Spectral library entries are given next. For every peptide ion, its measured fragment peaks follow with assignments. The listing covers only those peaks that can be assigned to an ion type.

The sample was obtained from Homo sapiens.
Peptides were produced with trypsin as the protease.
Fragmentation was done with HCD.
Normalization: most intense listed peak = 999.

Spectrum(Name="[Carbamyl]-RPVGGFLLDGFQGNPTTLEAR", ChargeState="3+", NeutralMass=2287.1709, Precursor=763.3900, mz=[120.081, 175.119, 187.144, 197.129, 199.180, 200.116, 201.123, 215.138, 227.175, 229.117, 243.133, 246.156, 286.139, 375.199, 394.218, 589.331, 657.348, 690.385, 770.431, 787.429, 883.520, 901.481, 958.497, 998.549, 1055.564, 1086.555, 1202.643], I=[999, 411, 117, 137, 140, 296, 208, 205, 107, 218, 104, 230, 102, 186, 119, 149, 307, 128, 514, 866, 171, 131, 697, 212, 342, 240, 143], ion=["imm(F)", "y1+", "int TL-CO", "int PV", "int LL-CO", "b1+", "int LD-CO", "int TL", "int LL", "int LD", "int LE", "y2+", "int LDG", "y3+", "y7++", "y5+", "b6+", "y6+", "b7+", "y7+", "b8+", "y8+", "y9+", "b9+", "b10+", "y10+", "b11+"])
Assignment confidence: probable